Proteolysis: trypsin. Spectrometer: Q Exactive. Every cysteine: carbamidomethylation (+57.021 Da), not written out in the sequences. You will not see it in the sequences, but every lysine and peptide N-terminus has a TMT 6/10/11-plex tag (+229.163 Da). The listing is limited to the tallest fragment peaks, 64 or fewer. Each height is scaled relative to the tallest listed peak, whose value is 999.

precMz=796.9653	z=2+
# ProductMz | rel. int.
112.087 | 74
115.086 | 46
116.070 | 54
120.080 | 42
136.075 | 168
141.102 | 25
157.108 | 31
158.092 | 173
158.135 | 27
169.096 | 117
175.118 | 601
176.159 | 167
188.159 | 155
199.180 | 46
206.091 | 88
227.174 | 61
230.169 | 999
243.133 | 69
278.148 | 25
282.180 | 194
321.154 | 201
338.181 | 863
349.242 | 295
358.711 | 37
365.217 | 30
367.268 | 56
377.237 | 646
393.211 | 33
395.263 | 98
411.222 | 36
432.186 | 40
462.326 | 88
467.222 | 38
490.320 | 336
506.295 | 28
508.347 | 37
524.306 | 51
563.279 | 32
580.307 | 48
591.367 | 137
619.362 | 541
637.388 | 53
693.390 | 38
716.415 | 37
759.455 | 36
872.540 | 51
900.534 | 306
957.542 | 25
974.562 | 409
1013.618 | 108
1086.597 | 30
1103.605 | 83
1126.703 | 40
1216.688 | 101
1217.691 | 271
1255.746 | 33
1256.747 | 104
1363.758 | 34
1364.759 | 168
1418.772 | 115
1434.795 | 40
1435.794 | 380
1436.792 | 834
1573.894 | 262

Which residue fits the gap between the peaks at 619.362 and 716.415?
Gap: 97.053 | Match: proline (P) | Residue mass: 97.053

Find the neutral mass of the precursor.
1591.916 Da [(m/z − 1.00728) × 2].

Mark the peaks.
175.118 (y1 +R); 338.181 (y2 +Y); 467.222 (y3 +E); 580.307 (y4 +L); 693.390 (y5 +I); 974.562 (y8 +PAL); 1103.605 (y9 +E); 1216.688 (y10 +L); 377.237 (b1 +F); 490.320 (b2 +L); 619.362 (b3 +E); 716.415 (b4 +P); 900.534 (b6 +AL); 1013.618 (b7 +I); 1126.703 (b8 +L); 1255.746 (b9 +E); 157.108 (y1-H2O); 158.092 (y1-NH3); 321.154 (y2-NH3); 563.279 (y4-NH3); 957.542 (y8-NH3); 349.242 (a1); 462.326 (a2); 591.367 (a3); 872.540 (a6); 141.102 (int PA-CO); 169.096 (int PA); 199.180 (int LI-CO); 227.174 (int LI); 243.133 (int LE); 282.180 (int PAL); 395.263 (int PALI); 411.222 (int LEPA); 508.347 (int PALIL); 637.388 (int PALILE); 112.087 (Imm-R-NH3); 120.080 (Imm-F); 136.075 (Imm-Y); 230.169 (intact tag)

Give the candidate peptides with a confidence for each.
FLEPALILEYR [very strong]